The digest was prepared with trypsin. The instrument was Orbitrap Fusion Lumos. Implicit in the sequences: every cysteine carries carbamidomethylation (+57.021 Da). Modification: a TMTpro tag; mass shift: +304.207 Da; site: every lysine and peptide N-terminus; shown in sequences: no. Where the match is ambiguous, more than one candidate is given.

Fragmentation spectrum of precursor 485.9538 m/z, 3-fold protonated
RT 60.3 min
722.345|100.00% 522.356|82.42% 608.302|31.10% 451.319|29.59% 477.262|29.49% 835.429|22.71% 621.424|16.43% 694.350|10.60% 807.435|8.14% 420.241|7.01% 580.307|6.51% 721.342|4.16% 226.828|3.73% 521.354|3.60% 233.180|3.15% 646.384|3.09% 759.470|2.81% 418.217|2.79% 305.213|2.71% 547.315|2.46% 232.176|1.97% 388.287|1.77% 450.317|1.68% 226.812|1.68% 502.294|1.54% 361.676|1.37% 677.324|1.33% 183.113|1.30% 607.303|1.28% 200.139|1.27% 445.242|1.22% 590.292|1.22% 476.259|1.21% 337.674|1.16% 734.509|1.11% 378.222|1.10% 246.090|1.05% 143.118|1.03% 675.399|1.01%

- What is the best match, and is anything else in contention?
  DGMNLVAK - 99%

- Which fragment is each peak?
  246.090 (int. MN), 305.213 (cleaved tag), 420.241 (b1), 451.319 (y1), 477.262 (b2), 522.356 (y2), 580.307 (a3), 590.292 (b3-H2O), 608.302 (b3), 621.424 (y3), 694.350 (a4), 722.345 (b4), 734.509 (y4), 807.435 (a5), 835.429 (b5)

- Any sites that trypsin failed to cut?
  Missed sites: 0.

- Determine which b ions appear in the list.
  b1, b2, b3, b4 and b5.

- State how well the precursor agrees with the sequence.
  The theoretical m/z is 485.9544, which gives an error of -1.1 ppm.